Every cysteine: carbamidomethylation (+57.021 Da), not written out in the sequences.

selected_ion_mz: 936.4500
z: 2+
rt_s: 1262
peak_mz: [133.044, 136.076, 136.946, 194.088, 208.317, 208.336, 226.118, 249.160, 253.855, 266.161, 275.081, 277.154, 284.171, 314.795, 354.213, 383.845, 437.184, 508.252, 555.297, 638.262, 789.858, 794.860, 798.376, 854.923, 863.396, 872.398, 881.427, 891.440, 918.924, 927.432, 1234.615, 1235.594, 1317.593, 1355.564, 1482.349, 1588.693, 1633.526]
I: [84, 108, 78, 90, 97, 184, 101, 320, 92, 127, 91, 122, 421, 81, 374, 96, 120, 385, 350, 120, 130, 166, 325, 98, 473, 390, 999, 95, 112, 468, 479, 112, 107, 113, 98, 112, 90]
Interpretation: YLCNSPQKPNDRDHK
Assignment confidence: high, 90%
Modified residues: only the fixed ones
Chemical formula: C78H122N26O26S
Calculated mass: 1870.8744 Da
Intensity explained: 73%
Protein: Long-chain fatty acid transport protein 2 (SLC27A2, O14975)
Protein positions: 318-332
Species: Homo sapiens
Order not fixed by the main ion series: N4-S5, P6-K8, P9-D11, R12-D13
Explained peaks:
y7	881.427
y10	1234.615
b14++	863.396
prec-H2O++	927.432
y2	284.171
internal-PQK	354.213
y4	555.297
y13++	798.376
a2	249.160
b13++	794.860
y13-NH3++	789.858
y2-H2O	266.161
b2	277.154
b3	437.184
b5	638.262
b13	1588.693
imm(Y)	136.076
b11	1317.593
internal-PQ	226.118
y14++	854.923
internal-CN	275.081
imm(C(cam))	133.044

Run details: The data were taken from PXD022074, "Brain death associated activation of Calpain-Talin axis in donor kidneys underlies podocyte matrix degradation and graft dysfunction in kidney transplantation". The sample was obtained from Homo sapiens. Sample details: run type: fraction series; material: kidney cortex biopsy, pooled; fraction: gel slice 11. Enzyme used for proteolysis: trypsin. Instrument | Q Exactive HF.